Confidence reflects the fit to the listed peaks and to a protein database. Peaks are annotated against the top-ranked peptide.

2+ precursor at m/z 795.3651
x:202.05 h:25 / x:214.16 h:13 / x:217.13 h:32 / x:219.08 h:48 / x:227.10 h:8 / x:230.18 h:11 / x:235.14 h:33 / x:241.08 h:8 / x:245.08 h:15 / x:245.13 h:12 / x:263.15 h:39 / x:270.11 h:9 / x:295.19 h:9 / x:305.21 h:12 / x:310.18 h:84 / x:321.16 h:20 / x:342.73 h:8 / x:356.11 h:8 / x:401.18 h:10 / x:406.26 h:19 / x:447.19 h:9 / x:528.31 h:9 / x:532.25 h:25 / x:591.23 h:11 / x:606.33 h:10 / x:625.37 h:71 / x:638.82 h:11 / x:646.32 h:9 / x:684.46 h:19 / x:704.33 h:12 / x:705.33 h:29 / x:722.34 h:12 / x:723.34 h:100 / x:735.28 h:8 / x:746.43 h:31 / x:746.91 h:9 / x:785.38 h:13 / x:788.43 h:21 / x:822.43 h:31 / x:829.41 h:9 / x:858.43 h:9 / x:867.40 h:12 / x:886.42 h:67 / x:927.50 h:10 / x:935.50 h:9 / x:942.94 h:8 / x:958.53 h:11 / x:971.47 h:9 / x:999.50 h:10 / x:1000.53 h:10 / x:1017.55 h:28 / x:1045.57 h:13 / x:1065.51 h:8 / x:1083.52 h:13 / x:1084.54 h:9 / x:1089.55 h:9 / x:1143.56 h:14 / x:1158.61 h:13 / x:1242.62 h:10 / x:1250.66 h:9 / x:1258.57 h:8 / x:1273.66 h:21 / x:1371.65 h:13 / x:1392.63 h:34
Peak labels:
* 305.21 = y3
* 723.34 = y7
* 999.50 = y9
* 1143.56 = y11
* 1258.57 = y12
* 1371.65 = y13
* 219.08 = b2
* 447.19 = b4
* 704.33 = b7
* 867.40 = b8
* 528.31 = y6-H3PO4
* 625.37 = y7-H3PO4
* 705.33 = y7-H2O
* 788.43 = y8-H3PO4
* 958.53 = y10-H3PO4
* 1045.57 = y11-H3PO4
* 1273.66 = y13-H3PO4
Possible sequences:
1) AM[Oxidation]LDSGIYPPGS[Phospho]PGK[Label:2H(4)] | 0.99
Calculated mass: 1588.7146 Da | Precursor error: +0.6 ppm | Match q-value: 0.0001

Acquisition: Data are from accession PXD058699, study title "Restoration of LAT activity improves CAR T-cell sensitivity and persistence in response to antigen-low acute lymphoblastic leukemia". Sample origin: Homo sapiens. Enzymatic digestion was performed using trypsin. Measured on Q Exactive HF-X. These are deconvoluted peaks, so an ion of higher charge, the precursor included, can appear at its 1+ m/z.